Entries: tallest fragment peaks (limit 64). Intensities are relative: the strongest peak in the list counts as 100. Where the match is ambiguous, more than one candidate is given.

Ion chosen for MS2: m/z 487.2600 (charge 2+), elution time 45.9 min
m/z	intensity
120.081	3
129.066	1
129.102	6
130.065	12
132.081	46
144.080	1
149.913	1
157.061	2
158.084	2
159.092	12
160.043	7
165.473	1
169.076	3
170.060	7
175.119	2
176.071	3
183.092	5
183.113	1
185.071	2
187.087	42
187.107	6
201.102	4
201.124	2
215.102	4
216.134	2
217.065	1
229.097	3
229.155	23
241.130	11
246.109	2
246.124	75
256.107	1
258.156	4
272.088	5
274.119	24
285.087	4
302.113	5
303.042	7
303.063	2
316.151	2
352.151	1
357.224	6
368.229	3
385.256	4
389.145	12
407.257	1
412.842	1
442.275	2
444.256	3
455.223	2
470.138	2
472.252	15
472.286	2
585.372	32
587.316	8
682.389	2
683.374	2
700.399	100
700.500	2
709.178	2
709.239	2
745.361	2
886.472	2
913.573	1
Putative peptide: SWDVTRPL
Reliability: 98%
Elemental formula: C44H68N12O13 | Error: +2.6 ppm | Bonds covered: 5 of 7 | From protein: Growth/differentiation factor 15 (GDF15, Q99988) | Protein positions: 134-141 | Protein's organism: Homo sapiens | Peptide ends: one end was not made by the enzyme
Annotated peaks:
y6 700.399
a2 246.124
y5 585.372
b2 274.119
y2 229.155
DVTR internal 472.252
W immonium 159.092
b3 389.145
VTR internal 357.224
DV-CO internal 187.107
WD internal 302.113
DV internal 215.102
TR internal 258.156
y3 385.256
y3-NH3 368.229
DVT internal 316.151
y6-NH3 683.374
b6 745.361
VT internal 201.124
y6-H2O 682.389
y7 886.472
b2-H2O 256.107
VT-H2O internal 183.113

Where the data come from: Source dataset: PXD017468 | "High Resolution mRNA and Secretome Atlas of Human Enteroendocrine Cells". The sample under study is from Homo sapiens. Human gut organoids were induced to form enteroendocrine cells by transient NEUROG3 expression to map the hormones and peptides these cells secrete. Conditioned media from forskolin-stimulated organoids were split by a 10 kDa filter, and the endogenous peptide filtrate was analysed by LC-MS. Ileal enteroendocrine organoid secretomes are compared with control organoids in triplicate. Recorded for this sample: material: organoid conditioned medium; treatment: forskolin; dose: 10 µM; time: 24 h secretion after 5 days differentiation; extract: 10 kDa filtrate, endogenous peptides. Peptides were generated by digestion with trypsin. Spectra from Q Exactive HF, fragmentation method HCD.